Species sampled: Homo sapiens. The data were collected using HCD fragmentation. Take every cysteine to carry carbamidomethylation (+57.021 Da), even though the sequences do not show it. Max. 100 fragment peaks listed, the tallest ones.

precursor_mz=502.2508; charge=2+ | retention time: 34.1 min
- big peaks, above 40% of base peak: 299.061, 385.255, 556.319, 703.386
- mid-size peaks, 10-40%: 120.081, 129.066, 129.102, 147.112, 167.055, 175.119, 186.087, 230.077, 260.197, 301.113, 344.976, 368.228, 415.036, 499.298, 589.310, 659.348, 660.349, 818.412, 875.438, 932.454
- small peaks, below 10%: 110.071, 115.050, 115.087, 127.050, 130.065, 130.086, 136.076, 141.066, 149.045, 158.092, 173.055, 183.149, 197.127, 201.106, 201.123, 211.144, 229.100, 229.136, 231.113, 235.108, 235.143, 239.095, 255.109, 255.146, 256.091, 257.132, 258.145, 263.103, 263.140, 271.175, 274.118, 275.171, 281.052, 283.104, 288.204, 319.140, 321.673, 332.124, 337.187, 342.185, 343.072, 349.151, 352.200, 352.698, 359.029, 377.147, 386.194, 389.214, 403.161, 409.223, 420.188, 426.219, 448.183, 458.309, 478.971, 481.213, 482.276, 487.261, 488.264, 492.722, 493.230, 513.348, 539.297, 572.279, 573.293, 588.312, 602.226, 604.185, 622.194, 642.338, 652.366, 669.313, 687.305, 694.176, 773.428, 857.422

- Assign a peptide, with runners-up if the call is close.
  AGGDFGNPLR, very high

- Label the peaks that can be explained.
  556.319 = y5, 703.386 = y6, 385.255 = y3, 120.081 = imm. F, 175.119 = y1, 129.066 = b2, 301.113 = b4, 932.454 = y9, 875.438 = y8, 499.298 = y4, 818.412 = y7, 186.087 = b3, 230.077 = internal-GGD, 368.228 = y3-17, 235.108 = internal-DF-28, 420.188 = a5, 158.092 = a3, 288.204 = y2, 271.175 = y2-17, 857.422 = y8-18, 352.200 = y6^2, 173.055 = internal-GD, 602.226 = b7-17, 448.183 = b5, 377.147 = internal-GGDF, 183.149 = internal-PL-28, 539.297 = y5-17, 211.144 = internal-PL, 482.276 = y4-17, 115.050 = internal-GG, 263.103 = internal-DF, 283.104 = b4-18, 319.140 = internal-FGN

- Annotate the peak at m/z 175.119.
  The identity of the m/z 175.119 peak is y1: the last residue (R), charge 1+.

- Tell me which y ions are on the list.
  y1, y2, y3, y4, y5, y6, y7, y8 and y9.

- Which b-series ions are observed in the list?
  b2, b3, b4 and b5.